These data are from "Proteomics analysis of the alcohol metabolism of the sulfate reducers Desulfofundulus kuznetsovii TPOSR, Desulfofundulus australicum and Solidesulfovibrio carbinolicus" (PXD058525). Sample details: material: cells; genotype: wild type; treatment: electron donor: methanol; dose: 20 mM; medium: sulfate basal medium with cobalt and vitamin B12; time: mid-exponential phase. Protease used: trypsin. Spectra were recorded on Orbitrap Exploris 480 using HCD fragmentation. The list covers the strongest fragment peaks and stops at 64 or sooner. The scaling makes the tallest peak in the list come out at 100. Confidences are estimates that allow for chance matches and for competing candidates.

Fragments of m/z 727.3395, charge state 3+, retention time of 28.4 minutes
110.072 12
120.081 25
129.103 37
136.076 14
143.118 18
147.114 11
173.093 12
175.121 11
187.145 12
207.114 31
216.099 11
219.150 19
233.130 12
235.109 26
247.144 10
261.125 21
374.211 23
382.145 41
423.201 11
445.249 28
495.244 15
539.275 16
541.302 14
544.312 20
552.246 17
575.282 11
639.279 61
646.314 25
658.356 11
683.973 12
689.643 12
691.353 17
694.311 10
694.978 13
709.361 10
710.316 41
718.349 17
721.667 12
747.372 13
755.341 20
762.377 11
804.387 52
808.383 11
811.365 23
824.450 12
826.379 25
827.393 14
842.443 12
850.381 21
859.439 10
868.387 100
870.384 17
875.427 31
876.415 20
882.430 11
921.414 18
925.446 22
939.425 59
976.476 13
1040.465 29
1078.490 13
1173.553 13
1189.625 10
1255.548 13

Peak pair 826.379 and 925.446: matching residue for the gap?
Observed difference: 99.067. Matching residue: valine (V). Residue mass: 99.068.

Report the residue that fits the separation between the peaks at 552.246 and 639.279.
Observed 87.033, residue mass 87.032, matched to serine (S).

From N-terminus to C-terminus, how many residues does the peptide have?
Residue count: 20.

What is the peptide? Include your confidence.
* SFM[Oxidation]PYLAVNTTAGTASEM[Oxidation]TR: 99%

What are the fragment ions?
immonium F = 120.081, immonium Y = 136.076, int TA = 173.093, y1 = 175.121, a2 = 207.114, int NT = 216.099, int PY-CO = 233.130, b2 = 235.109, int PY = 261.125, int PYL = 374.211, b3 = 382.145, y3 = 423.201, int PYLA = 445.249, int PYLAV = 544.312, y4 = 552.246, y5-CH4SO = 575.282, y5 = 639.279, y6-CH4SO = 646.314, int PYLAVN = 658.356, y6 = 710.316, parent-NH3+++ = 721.667, b6 = 755.341, y8-CH4SO = 804.387, b7-H2O = 808.383, y7 = 811.365, b7 = 826.379, y8-H2O = 850.381, y8 = 868.387, y9-CH4SO = 875.427, y9-H2O = 921.414, b8 = 925.446, y9 = 939.425, y10-CH4SO = 976.476, y10 = 1040.465, y12 = 1255.548

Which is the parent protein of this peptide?
L-threonine dehydrogenase (C3Y92_00550, A0A4P6HFU0, Solidesulfovibrio carbinolicus), residues 133 to 152.